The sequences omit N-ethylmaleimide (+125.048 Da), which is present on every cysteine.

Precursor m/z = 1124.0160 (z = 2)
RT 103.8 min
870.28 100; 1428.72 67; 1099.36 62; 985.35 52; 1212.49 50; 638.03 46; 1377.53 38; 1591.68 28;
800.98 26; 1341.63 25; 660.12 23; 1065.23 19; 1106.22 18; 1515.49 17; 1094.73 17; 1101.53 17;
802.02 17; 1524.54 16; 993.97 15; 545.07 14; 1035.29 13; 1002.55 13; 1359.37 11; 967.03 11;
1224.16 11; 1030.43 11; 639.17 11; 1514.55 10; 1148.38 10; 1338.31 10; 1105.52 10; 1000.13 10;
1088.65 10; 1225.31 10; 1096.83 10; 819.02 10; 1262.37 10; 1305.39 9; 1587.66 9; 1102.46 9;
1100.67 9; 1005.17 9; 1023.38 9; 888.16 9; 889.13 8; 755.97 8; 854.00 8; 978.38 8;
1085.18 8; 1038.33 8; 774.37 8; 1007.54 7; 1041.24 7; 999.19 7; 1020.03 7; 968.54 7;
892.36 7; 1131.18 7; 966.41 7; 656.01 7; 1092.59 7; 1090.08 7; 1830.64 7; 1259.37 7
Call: ELCNAYSELNDPIDQLER - very high, 99%
Modified residues: only the fixed ones
Elemental formula: C95H147N25O36S
Theoretical neutral mass: 2246.0161 Da
Intensity explained: 59%
Backbone bonds with an ion: 10 of 17
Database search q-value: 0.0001
Stretches of unproven order: E1-A5, P12-I13, L16-R18
Peaks accounted for: y7 = 870.28, y12 = 1428.72, y9 = 1099.36, y8 = 985.35, y10 = 1212.49, b5-18 = 638.03, b11 = 1377.53, y13 = 1591.68, y11 = 1341.63, y5 = 660.12, y16-18^2 = 993.97, y4 = 545.07, b8 = 1035.29, b11-18 = 1359.37, b9 = 1148.38, b6 = 819.02, b10 = 1262.37, b13 = 1587.66, b7-18 = 888.16, a8 = 1007.54, y8-17 = 968.54, b9-17 = 1131.18, b5 = 656.01, b15 = 1830.64

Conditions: Proteins were digested with trypsin. Instrument and fragmentation method: Orbitrap Fusion Lumos, CID. Fragments were measured at unit resolution, so match them within 0.5 m/z.